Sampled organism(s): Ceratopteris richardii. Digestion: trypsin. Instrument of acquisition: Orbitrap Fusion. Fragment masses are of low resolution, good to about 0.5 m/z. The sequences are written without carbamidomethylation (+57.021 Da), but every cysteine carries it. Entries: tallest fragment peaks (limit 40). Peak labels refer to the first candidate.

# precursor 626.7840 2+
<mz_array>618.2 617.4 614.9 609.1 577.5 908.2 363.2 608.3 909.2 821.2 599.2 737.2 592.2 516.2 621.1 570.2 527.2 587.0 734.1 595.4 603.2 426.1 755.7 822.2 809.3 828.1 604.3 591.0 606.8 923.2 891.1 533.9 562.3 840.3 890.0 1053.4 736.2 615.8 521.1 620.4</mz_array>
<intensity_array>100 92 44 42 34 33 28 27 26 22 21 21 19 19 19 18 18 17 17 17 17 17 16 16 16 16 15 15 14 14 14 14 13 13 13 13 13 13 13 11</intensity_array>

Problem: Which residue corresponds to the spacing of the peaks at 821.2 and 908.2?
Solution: For a gap of 87.0, the match is serine (S), with residue mass 87.0.

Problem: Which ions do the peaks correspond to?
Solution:
m/z 363.2: y3
m/z 621.1: y5
m/z 734.1: y6
m/z 821.2: y7
m/z 908.2: y8
m/z 617.4: prec-H2O++

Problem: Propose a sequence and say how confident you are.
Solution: AGDTSSLEESTR [99%]

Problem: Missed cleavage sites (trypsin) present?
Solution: No.

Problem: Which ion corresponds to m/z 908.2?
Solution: Assignment for m/z 908.2: y8, i.e. the last 8 residues (SSLEESTR), charge 1+.

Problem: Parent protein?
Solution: Uncharacterized protein (KP509_35G031100, A0A8T2QGZ8), residues 46 to 57.